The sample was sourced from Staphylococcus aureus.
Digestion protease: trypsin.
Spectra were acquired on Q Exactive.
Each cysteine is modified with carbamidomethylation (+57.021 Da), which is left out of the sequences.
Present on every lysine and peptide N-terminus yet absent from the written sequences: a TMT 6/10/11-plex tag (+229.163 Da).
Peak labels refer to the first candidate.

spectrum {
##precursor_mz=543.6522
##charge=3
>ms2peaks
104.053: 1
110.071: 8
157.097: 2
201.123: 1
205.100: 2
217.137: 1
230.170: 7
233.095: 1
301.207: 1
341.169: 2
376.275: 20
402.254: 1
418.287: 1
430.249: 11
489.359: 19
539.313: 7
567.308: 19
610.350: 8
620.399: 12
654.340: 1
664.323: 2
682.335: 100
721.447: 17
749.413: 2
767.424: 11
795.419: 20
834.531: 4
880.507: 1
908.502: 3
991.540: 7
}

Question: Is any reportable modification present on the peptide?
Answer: No, none to report.

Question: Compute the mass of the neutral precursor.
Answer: Applying (m/z − 1.00728) × 3 yields 1627.935 Da.

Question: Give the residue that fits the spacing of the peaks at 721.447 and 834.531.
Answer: The gap comes to 113.084. The residue that fits is leucine or isoleucine (L/I), residue mass 113.084.

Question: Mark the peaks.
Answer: y1 (376.28) | y2 (489.36) | y3 (620.40) | y4 (721.45) | y5 (834.53) | b1 (301.21) | b2 (430.25) | b3 (567.31) | b4 (682.34) | b5 (795.42) | b6 (908.50) | b4-H2O (664.32) | b7-H2O (991.54) | a2 (402.25) | a3 (539.31) | a4 (654.34) | a5 (767.42) | a6 (880.51) | int(TM-CO) (205.10) | int(TM) (233.10) | immonium M (104.05) | immonium H (110.07) | intact tag (230.17)

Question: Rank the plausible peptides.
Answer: {"AEHDLLTMIK": "99%"}